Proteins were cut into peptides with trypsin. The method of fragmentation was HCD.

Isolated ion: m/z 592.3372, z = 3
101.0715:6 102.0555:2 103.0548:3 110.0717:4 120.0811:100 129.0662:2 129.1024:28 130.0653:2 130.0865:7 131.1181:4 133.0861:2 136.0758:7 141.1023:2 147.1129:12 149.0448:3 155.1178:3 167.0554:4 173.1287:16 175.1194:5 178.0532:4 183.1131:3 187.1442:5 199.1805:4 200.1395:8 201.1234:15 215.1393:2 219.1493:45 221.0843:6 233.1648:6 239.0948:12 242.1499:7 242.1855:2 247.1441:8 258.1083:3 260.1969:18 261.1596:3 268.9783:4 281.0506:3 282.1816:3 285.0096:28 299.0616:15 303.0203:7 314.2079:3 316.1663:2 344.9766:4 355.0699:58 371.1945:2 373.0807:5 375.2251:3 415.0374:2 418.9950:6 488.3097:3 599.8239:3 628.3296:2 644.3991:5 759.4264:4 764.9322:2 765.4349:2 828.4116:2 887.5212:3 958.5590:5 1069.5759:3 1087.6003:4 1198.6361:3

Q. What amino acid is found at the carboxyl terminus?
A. K = lysine.

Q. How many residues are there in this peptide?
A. Number of residues: 16.

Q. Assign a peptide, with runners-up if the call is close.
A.
* FVSLLQEAKDGVLDLK, probability 0.99

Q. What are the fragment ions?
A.
147.11	y1
260.20	y2
375.23	y3
488.31	y4
644.40	y6
759.43	y7
887.52	y8
958.56	y9
1087.60	y10
764.93	y14^2+
247.14	b2
129.10	y1-H2O
130.09	y1-NH3
242.19	y2-H2O
1198.64	y11-NH3
599.82	y11-NH3^2+
316.17	b3-H2O
219.15	a2
173.13	int SL-CO
183.11	int SL-H2O
200.14	int AK
201.12	int SL
242.15	int LQ
258.11	int QE
314.21	int SLL
371.19	int LQE
101.07	Imm-Q
102.06	Imm-E
120.08	Imm-F
765.43	y14^2+ iso1

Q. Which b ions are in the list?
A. b2.

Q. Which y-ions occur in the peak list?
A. y1, y2, y3, y4, y6, y7, y8, y9, y10 and y14.

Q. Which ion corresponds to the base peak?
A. The ion at m/z 120.0811 is Imm-F, corresponding to the immonium ion of phenylalanine.

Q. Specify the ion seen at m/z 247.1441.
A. For m/z 247.1441, the assignment is b2: the first 2 residues (FV), charge 1+.